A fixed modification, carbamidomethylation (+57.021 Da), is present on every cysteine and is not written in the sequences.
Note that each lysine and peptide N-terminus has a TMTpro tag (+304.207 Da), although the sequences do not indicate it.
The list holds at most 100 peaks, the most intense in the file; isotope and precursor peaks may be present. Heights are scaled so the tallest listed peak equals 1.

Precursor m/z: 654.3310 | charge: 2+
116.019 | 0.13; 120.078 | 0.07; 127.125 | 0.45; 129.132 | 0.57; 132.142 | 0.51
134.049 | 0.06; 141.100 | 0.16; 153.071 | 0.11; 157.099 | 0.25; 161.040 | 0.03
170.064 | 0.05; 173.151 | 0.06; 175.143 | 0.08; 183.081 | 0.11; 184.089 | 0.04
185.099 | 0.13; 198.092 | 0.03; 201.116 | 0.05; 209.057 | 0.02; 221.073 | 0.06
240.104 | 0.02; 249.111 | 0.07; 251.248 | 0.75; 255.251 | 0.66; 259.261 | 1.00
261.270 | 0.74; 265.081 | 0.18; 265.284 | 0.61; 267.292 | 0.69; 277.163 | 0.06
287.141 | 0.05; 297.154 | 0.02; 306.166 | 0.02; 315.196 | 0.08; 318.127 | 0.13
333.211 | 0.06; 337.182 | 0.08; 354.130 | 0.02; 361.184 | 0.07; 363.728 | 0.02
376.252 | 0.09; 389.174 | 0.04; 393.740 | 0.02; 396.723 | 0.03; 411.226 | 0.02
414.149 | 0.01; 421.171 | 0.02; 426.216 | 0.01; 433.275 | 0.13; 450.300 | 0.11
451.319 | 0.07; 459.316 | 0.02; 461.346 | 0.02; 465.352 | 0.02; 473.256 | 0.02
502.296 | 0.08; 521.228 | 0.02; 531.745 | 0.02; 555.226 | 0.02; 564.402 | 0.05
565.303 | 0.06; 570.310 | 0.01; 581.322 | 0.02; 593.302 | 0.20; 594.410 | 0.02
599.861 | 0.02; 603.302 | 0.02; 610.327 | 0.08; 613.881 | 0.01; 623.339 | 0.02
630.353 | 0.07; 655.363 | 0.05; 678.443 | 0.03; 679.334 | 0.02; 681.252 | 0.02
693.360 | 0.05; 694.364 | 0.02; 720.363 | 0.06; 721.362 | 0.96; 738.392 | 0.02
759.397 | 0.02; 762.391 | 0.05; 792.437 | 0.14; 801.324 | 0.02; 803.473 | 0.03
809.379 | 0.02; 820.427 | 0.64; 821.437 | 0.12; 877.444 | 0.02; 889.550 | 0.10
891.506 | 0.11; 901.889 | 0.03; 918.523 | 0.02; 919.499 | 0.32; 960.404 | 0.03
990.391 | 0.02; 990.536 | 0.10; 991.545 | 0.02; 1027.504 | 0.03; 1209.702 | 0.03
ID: AGCQVVAPSD
Match confidence: near certain
Chemical formula: C48[13C]7H91N13[15N]2O19S
Calculated monoisotopic mass: 1306.6512 Da
Mass error: -2.9 ppm
Intensity explained: 36%
Bond coverage: 8 of 9
Species: Cricetulus griseus
Ion assignments: reporter at 127.125, reporter at 129.132, reporter at 132.142, y2 at 221.073, y3 at 318.127, b1 at 376.252, y4 at 389.174, b2 at 433.275, a3 at 565.303, b3 at 593.302, b4 at 721.362, a5 at 792.437, b5 at 820.427, b5+i at 821.437, a6 at 891.506, b6 at 919.499, b7 at 990.536, b7+i at 991.545

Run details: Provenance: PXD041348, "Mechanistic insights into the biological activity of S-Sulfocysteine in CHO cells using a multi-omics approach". Sample source (organism): Cricetulus griseus. Sample conditions: run type: fraction series; strain: CHO-K1 GS; material: cells; extract: tryptic peptides, high pH reversed-phase fraction; fraction: fraction 1. Protease for the digest: trypsin. What were the spectra measured on? timsTOF Pro.